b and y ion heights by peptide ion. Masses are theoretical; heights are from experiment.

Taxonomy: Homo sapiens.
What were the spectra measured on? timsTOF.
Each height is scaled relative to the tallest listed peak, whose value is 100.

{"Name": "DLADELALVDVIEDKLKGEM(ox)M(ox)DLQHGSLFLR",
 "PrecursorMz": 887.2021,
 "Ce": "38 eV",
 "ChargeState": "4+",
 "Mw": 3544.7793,
 "data": [[940.499, 100.0, "b9"], [692.409, 91.5, "y6"], [1107.564, 55.0, "b20++"], [300.155, 47.0, "b3"], [740.358, 47.0, "y12++"], [535.809, 45.0, "y9++"], [829.468, 36.0, "y7"], [1075.540, 36.0, "y18++"], [657.309, 34.5, "b6"], [415.182, 33.0, "b4"], [1055.526, 32.0, "b10"], [435.271, 31.5, "y3"], [415.238, 31.0, "y7++"], [728.346, 28.5, "b7"], [229.118, 25.0, "b2"], [897.437, 20.5, "y15++"], [1409.728, 18.5, "y24++"], [544.225, 16.5, "b5"], [1501.788, 16.0, "y26++"], [1303.651, 12.5, "y22++"]]}

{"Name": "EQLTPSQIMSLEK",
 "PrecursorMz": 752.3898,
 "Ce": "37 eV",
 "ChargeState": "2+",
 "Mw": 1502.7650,
 "data": [[258.108, 100.0, "b2"], [1032.539, 95.1, "y9"], [607.312, 51.9, "y5"], [276.155, 47.0, "y2"], [472.240, 44.7, "b4"], [371.193, 27.8, "b3"], [389.239, 27.1, "y3"], [897.468, 25.9, "b8"], [656.325, 25.2, "b6"], [935.487, 23.3, "y8"], [1246.671, 23.3, "y11"], [1028.508, 21.1, "b9"], [1115.540, 18.0, "b10"], [476.271, 16.9, "y4"], [720.396, 16.5, "y6"], [848.455, 15.8, "y7"], [1133.587, 11.7, "y10"]]}

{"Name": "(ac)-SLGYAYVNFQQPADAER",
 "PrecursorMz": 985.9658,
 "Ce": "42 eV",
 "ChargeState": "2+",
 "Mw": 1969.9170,
 "data": [[534.256, 100.0, "b5"], [300.155, 76.3, "b3"], [914.433, 75.4, "y8"], [375.199, 73.7, "y3"], [796.388, 73.7, "b7"], [910.430, 62.3, "b8"], [1057.499, 60.5, "b9"], [697.319, 57.0, "b6"], [1061.501, 52.6, "y9"], [1175.544, 50.9, "y10"], [1437.676, 46.5, "y12"], [786.374, 36.0, "y7"], [658.315, 35.1, "y6"], [463.219, 27.2, "b4"]]}

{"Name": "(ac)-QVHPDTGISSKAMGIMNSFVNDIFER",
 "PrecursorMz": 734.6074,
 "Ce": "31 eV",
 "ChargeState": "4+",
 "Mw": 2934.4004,
 "data": [[848.413, 100.0, "b16++"], [520.264, 95.0, "y8++"], [793.384, 87.5, "y6"], [782.893, 83.6, "b15++"], [936.461, 65.7, "y16++"], [451.230, 62.2, "y3"], [948.951, 54.7, "b18++"], [397.196, 53.7, "y6++"], [446.730, 53.7, "y7++"], [563.780, 50.7, "y9++"], [905.435, 48.8, "b17++"], [1022.485, 47.3, "b19++"], [1072.019, 46.3, "b20++"], [596.801, 40.3, "b11++"], [726.351, 39.8, "b14++"], [564.314, 37.3, "y4"], [304.162, 36.8, "y2"], [1186.554, 34.8, "b22++"], [1064.501, 33.3, "b10"], [679.341, 31.3, "y5"], [777.353, 30.8, "b7"], [1039.521, 27.9, "y8"], [619.283, 26.9, "b5"], [892.452, 26.9, "y7"], [1023.493, 19.4, "y18++"]]}

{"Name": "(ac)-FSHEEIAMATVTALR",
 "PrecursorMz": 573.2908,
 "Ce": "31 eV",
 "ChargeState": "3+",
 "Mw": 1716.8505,
 "data": [[559.356, 100.0, "y5"], [460.288, 83.5, "y4"], [785.346, 73.8, "b6"], [529.734, 68.4, "b9++"], [660.404, 56.1, "y6"], [987.424, 48.5, "b8"], [414.177, 45.1, "b3"], [862.482, 44.3, "y8"], [393.177, 43.9, "b6++"], [731.441, 40.5, "y7"], [672.262, 38.8, "b5"], [359.240, 32.9, "y3"], [277.118, 30.0, "b2"], [580.258, 27.9, "b10++"], [856.384, 22.8, "b7"], [543.220, 21.9, "b4"], [1058.461, 17.7, "b9"]]}